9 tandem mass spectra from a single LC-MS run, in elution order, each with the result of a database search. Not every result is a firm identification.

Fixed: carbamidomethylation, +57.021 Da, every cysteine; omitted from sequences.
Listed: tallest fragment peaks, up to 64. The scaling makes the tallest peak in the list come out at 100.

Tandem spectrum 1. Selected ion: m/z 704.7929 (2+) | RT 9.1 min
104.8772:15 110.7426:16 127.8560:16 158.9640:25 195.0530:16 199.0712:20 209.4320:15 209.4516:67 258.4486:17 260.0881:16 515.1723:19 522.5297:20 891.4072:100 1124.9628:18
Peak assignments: 891.41 is y9, 260.09 is b3
ID: DGSEEPGSETSDAK
Reliability: toss-up, 60%
Other possibilities: n/a

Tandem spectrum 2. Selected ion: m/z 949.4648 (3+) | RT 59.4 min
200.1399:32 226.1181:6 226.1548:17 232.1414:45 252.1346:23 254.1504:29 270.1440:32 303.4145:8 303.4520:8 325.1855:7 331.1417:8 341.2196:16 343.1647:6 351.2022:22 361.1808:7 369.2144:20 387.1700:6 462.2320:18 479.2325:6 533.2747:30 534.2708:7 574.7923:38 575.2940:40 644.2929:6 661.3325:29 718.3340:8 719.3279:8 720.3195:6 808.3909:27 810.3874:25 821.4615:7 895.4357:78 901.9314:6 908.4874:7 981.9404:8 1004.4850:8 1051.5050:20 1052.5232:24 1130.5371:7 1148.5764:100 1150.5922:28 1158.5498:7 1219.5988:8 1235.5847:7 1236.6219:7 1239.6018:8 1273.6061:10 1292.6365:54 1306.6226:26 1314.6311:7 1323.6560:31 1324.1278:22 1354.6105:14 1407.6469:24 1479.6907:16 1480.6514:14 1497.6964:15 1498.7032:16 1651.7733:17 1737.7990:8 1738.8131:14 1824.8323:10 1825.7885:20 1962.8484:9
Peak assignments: 1148.58 is y11, 895.44 is y8, 1292.64 is y13, 232.14 is y2, 575.29 is y11(2+) isotope, 574.79 is y11(2+), 200.14 is b2, 270.14 is int(PAT), 533.27 is y5, 254.15 is int(PGV), 661.33 is y6, 808.39 is y7, 1407.65 is y14, 252.13 is int(PAT-H2O), 351.20 is b4-NH3, 1051.51 is y10, 369.21 is int(PATV), 462.23 is y4, 226.15 is int(KP), 341.22 is b7(2+), 1738.81 is y17 isotope, 1824.83 is y18, 331.14 is int(SGW), 1737.80 is y17, 361.18 is y3, 1130.54 is y11-H2O, 1314.63 is y26-NH3(2+), 1235.58 is y12, 644.29 is y6-NH3
ID: AKPATVLTTHSSGWDGSPGVSFQATEGR selected as M+2
Reliability: near certain, 99%
Other possibilities: n/a
Calculated mass: 2843.3838 Da

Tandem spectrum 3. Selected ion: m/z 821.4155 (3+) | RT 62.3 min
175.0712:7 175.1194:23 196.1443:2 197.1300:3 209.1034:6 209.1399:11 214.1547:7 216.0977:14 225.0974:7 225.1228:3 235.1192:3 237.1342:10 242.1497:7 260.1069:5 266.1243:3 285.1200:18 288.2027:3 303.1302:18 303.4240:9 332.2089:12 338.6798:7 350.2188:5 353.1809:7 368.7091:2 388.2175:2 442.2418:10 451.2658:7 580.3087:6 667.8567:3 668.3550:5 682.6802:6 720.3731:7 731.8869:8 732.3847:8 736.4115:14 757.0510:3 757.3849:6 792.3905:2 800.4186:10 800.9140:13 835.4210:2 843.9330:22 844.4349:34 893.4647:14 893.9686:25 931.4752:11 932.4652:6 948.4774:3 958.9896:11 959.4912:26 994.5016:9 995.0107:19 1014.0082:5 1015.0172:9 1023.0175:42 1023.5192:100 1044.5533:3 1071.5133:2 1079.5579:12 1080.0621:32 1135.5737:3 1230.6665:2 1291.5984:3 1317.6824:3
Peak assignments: 1023.52 is y18(2+) isotope, 1023.02 is y18(2+), 844.43 is y14(2+) isotope, 1080.06 is y19(2+) isotope, 959.49 is y16(2+) isotope, 893.97 is y15(2+) isotope, 175.12 is y1, 843.93 is y14(2+), 995.01 is y17(2+) isotope, 285.12 is b3-H2O, 303.13 is b3, 893.46 is y15(2+), 736.41 is y5, 800.91 is y13(2+) isotope, 1079.56 is y19(2+), 958.99 is y16(2+), 800.42 is y13(2+), 994.50 is y17(2+), 732.38 is y12(2+) isotope, 731.89 is y12(2+), 175.07 is b2, 242.15 is int(IGA), 451.27 is y3, 580.31 is y4, 260.11 is int(GAM), 668.36 is y11(2+) isotope, 1014.01 is y18-H2O(2+), 667.86 is y11(2+), 1317.68 is y11-NH3, 288.20 is y2, 1044.55 is y8-NH3, 835.42 is y14-NH3(2+), 368.71 is y5(2+)
ID: SSQIGAMVSHQSSVIPDREYLR selected as M+2
Reliability: near certain, 99%
Other possibilities: n/a
Calculated mass: 2459.2227 Da

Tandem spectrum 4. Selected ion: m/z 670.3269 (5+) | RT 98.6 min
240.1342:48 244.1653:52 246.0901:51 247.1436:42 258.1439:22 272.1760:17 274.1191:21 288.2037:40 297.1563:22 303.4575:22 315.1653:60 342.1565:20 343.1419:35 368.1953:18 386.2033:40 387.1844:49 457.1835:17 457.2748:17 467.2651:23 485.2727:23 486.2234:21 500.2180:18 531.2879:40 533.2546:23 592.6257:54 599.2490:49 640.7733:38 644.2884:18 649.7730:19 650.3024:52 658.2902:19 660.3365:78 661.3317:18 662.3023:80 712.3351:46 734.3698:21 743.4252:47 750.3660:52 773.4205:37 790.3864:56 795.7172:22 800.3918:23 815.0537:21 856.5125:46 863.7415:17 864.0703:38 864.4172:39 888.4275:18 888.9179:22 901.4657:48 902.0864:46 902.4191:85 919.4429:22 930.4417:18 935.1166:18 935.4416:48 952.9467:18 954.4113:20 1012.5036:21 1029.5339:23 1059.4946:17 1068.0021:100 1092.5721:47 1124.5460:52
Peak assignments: 1068.00 is y17(2+), 902.42 is y7-NH3, 662.30 is y5, 315.17 is int(NTV), 790.39 is y6, 592.63 is y14(3+), 1124.55 is y18(2+), 387.18 is y3-NH3, 712.34 is y17(3+), 902.09 is y22(3+), 386.20 is y3-H2O, 864.07 is y21(3+) isotope, 343.14 is int(PMN), 533.25 is y4, 258.14 is y2-H2O, 297.16 is int(NTV-H2O), 919.44 is y7, 795.72 is y19(3+), 342.16 is int(FGH), 658.29 is int(PMNTVD), 888.43 is y14(2+), 644.29 is y5-H2O, 935.12 is y23(3+), 952.95 is y15(2+), 863.74 is y21(3+), 1059.49 is y9-H2O, 457.18 is int(DFGH)
ID: VPMNTVDFGHITEEWRDLQSAEKEEQEK selected as M+2
Reliability: likely, 80%
Other possibilities: VPMN(+0.98)TVDFGHITEEWRDLQSAEKEEQEK selected as M+1 [long shot, 10%]

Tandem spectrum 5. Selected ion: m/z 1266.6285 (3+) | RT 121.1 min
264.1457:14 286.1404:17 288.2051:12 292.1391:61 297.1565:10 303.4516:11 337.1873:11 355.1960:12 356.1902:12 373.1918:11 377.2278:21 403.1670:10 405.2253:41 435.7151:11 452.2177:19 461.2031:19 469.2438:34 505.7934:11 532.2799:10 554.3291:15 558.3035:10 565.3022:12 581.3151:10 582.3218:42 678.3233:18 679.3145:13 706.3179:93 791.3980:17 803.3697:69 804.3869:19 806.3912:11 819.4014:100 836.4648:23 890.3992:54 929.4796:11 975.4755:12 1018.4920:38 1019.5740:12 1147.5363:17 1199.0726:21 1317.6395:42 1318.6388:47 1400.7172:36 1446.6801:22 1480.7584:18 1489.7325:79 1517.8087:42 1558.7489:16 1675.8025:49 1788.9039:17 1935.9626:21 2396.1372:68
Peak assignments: 819.40 is b8, 706.32 is b7, 803.37 is y6, 2396.14 is y20, 292.14 is int(PGH), 890.40 is y7, 1675.80 is y14, 1318.64 is y11 isotope, 582.32 is int(PGTVNI), 1317.64 is y11, 405.23 is int(PGHI), 1018.49 is y8, 1400.72 is b14, 469.24 is int(PGTVN), 1446.68 is y12, 1935.96 is y16, 461.20 is int(PFTD), 1480.76 is b15-NH3, 678.32 is a7, 286.14 is b3, 1788.90 is y15, 1147.54 is y9, 355.20 is int(PGTV), 403.17 is int(EIC)
ID: DGIEPGHIPGTVNIPFTDFLTQEGLEKSPEEICR selected as M+2
Reliability: very likely, 85%
Other possibilities: n/a
Calculated mass: 3794.8462 Da

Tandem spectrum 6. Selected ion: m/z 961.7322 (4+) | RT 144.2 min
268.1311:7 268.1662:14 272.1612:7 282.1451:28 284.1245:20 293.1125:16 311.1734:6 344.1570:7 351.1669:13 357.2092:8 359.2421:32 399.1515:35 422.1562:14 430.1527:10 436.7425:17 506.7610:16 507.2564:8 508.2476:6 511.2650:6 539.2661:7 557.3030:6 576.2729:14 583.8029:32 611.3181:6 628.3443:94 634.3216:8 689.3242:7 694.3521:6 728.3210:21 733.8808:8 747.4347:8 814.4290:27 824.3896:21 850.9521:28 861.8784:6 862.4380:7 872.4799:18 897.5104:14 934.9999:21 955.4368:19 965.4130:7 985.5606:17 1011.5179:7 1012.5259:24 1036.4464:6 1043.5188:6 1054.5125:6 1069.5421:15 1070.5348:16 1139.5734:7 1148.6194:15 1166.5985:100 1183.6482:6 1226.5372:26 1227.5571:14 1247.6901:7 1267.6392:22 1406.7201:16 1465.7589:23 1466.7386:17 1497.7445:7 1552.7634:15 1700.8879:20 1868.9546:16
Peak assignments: 1166.60 is y11, 628.34 is y6, 583.80 is y11(2+), 359.24 is y3, 814.43 is y7, 1012.53 is y9, 1465.76 is y14, 1267.64 is y12, 293.11 is int(YE), 506.76 is y9(2+), 1552.76 is y15, 1069.54 is y10, 422.16 is int(YEE), 634.32 is y12(2+), 689.32 is b6-H2O, 272.16 is int(VAT), 965.41 is b8, 539.27 is int(PGPTW), 344.16 is int(SQQ), 1036.45 is b9, 611.32 is y6-NH3
ID: TLYEEAEEANDLSQQVATLAISPTTPGPTWPGDALR selected as M+2
Reliability: toss-up, 45%
Other possibilities: TLYEEAEEAN(+0.98)DLSQQVATLAISPTTPGPTWPGDALR selected as M+1 [long shot, 25%]; TLYEEAEEANDLSQQ(+0.98)VATLAISPTTPGPTWPGDALR selected as M+1 [long shot, 5%]; TLYEEAEEANDLSQ(+0.98)QVATLAISPTTPGPTWPGDALR selected as M+1 [long shot, 5%]

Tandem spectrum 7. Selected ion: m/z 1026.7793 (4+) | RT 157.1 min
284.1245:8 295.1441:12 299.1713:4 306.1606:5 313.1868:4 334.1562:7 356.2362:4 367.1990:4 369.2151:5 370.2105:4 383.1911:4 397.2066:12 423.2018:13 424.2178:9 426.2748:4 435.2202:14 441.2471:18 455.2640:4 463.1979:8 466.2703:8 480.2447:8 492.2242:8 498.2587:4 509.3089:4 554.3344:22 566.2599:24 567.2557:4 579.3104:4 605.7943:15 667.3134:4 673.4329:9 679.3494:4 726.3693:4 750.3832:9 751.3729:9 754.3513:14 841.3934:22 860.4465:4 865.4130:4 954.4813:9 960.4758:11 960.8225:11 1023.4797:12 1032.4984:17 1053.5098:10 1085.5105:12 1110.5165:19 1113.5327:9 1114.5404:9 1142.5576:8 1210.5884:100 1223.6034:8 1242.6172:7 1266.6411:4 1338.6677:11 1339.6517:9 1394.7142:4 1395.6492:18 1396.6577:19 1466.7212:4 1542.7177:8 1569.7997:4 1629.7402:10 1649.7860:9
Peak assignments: 1210.59 is y10, 554.33 is b6, 441.25 is b5, 605.79 is y10(2+), 754.35 is y6, 1085.51 is y19(2+), 397.21 is int(LPEG), 1338.67 is y11, 1053.51 is y19-CH4SO(2+), 1114.54 is y9 isotope, 424.22 is b5-NH3, 1113.53 is y9, 284.12 is int(PEG), 334.16 is y5(2+), 667.31 is y5, 370.21 is b4, 299.17 is int(VAQ), 498.26 is int(PEGLT), 1394.71 is b14, 1466.72 is y12, 313.19 is int(QAL)
ID: AVAQALPEGLTVEDILSLLGM(+15.99)ENAANQKPPYVSSQYNR selected as M+1
Reliability: likely, 65%
Other possibilities: AVAQALPEGLTVEDILSLLGM(+15.99)EN(+0.98)AANQKPPYVSSQYNR [long shot, 10%]; AVAQALPEGLTVEDILSLLGM(+15.99)ENAAN(+0.98)QKPPYVSSQYNR [long shot, 10%]

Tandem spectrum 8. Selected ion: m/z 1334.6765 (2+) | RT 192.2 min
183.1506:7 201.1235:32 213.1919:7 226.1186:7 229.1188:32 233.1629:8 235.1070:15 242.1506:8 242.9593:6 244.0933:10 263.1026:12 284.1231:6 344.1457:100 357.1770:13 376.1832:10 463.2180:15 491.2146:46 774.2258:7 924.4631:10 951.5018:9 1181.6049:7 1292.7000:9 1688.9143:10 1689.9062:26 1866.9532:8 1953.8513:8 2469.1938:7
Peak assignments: 344.15 is b3, 491.21 is b4, 229.12 is b2, 201.12 is a2, 1689.91 is y16 isotope, 463.22 is a4, 235.11 is int(FS), 357.18 is int(IQD), 263.10 is int(DF), 244.09 is int(QD), 1688.91 is y16, 1292.70 is y12, 242.15 is int(IQ), 284.12 is int(PEG)
ID: DLDFIQDMPEGLLLDADTFSALVK selected as M+2
Reliability: very likely, 85%
Other possibilities: n/a
Calculated mass: 2665.3197 Da

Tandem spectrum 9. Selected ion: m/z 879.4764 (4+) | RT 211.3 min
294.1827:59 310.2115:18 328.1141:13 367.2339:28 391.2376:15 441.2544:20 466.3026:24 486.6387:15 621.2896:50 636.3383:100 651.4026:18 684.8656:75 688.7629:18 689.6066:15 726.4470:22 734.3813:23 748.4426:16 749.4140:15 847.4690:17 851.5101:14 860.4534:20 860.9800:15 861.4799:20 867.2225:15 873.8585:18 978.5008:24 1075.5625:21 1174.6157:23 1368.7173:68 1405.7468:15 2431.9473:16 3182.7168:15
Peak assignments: 636.34 is y11(2+), 684.87 is y12(2+), 1368.72 is y12, 294.18 is y2, 621.29 is y5, 367.23 is b4, 978.50 is y8, 466.30 is b5, 734.38 is y6, 1174.62 is y10, 726.45 is b7, 860.45 is b16(2+), 441.25 is int(PVML), 310.21 is b3, 847.47 is y7, 328.11 is int(PDD)
ID: PLVGVFLWGVAHSINELSQVPPPVMLLPDDFK
Reliability: very likely, 90%
Other possibilities: n/a
Calculated mass: 3513.8734 Da; Termini: one end was not made by the enzyme

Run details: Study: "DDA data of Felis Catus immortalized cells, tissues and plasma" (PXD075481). Sample from Felis catus. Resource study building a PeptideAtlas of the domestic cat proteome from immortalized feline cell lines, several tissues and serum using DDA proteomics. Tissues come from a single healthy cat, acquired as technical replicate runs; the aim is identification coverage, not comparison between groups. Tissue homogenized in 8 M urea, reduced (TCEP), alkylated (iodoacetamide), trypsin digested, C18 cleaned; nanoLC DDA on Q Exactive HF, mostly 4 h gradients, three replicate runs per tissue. The sample: material: brain tissue; health: healthy. Protein digestion was performed with trypsin. Instrument used: Q Exactive HF. Fragmentation used: HCD.